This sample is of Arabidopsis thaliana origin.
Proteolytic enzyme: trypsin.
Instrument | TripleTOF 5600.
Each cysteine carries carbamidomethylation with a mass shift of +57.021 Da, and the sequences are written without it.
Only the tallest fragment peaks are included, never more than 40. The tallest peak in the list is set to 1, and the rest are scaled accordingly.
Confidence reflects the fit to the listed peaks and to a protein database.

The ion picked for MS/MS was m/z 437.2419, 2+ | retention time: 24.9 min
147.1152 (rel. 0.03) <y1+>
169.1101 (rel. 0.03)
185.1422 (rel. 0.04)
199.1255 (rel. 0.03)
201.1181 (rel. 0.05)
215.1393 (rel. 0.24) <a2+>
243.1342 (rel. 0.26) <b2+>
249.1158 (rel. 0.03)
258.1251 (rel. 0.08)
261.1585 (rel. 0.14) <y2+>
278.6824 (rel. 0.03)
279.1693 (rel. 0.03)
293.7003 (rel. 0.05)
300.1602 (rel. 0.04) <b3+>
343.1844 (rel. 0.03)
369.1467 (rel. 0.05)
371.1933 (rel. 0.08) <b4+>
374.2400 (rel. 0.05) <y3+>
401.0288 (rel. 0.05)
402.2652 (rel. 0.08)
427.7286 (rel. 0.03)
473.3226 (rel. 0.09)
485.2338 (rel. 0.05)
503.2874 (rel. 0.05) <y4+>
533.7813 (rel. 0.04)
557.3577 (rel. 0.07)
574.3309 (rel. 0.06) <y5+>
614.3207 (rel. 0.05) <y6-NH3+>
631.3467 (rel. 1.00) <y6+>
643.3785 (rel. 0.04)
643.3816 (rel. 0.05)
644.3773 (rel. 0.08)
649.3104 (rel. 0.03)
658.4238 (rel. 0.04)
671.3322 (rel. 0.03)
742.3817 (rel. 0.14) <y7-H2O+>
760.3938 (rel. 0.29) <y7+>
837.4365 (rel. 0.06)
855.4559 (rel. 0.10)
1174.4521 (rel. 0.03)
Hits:
* IEGAEINK: 0.50
* LEGAEINK: 0.50